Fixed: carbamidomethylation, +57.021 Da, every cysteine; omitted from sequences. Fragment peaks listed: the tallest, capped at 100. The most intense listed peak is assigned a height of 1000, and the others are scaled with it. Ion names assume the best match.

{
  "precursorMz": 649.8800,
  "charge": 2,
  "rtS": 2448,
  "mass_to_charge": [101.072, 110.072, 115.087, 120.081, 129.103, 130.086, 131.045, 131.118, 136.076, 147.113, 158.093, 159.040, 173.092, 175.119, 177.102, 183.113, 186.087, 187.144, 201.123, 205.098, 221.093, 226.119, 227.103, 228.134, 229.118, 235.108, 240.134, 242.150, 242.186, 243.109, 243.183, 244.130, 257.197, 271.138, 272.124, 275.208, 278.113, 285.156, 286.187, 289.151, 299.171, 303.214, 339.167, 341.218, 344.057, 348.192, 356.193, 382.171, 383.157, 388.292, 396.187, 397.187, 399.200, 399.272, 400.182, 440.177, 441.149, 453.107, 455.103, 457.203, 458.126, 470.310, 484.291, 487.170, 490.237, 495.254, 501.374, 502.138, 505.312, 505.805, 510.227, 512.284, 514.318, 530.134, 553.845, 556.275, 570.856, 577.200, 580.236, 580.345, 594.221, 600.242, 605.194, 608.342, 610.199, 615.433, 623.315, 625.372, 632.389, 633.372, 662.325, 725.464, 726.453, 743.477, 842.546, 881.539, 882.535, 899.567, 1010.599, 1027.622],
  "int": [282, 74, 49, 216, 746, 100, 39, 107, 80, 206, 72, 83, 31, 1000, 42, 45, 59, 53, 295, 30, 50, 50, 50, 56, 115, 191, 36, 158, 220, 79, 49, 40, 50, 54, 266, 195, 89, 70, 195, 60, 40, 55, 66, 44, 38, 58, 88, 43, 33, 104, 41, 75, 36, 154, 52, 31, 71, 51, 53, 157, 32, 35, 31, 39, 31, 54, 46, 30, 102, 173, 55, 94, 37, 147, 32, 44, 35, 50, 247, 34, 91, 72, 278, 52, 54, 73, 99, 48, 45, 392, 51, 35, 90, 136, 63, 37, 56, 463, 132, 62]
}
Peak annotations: 129.103: y1-H2O, 899.567: y8, 101.072: immonium Q, 272.124: b2, 147.113: y1, 275.208: y2, 505.805: y9-NH3^2, 457.203: b4, 743.477: y6, 1010.599: y9-NH3, 388.292: y3, 130.086: y1-NH3, 726.453: y6-NH3, 356.193: QNL internal, 159.040: b1, 285.156: QGV internal, 842.546: y7, 1027.622: y9, 882.535: y8-NH3, 400.182: b3, 257.197: y2-H2O, 501.374: y4, 556.275: b5, 341.218: NLL internal, 382.171: b3-H2O, 244.130: a2, 299.171: LQG internal, 131.045: a1, 514.318: y9^2, 399.200: GVQN internal, 570.856: y10^2, 383.157: b3-NH3, 440.177: b4-NH3
Rank 1: (+43.01)-DLQGVQNLLKK
Conf.: 90%
Mods: carbamylation on the N-terminus
Formula: C56H99N17O18
Calculated monoisotopic mass: 1297.7354 Da
Mass error: +7.7 ppm
Explained intensity: 38%
Bond coverage: 9 of 10
From protein: Spectrin alpha chain, erythrocytic 1 (SPTA1, P02549)
Precursor neutral mass: 1297.745 Da
Stretches of unproven order: Q6-N7

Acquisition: Species of origin: Homo sapiens. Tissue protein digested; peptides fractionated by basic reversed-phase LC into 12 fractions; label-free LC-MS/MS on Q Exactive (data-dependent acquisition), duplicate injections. Sample conditions: material: lung tissue; clinical group: adjacent non-tumor lung; method: label-free LC-MS/MS, Q Exactive, basic reversed-phase fractionation; fraction: bRPLC fraction 01. The enzyme used for digestion was trypsin. Fragmentation was carried out by HCD.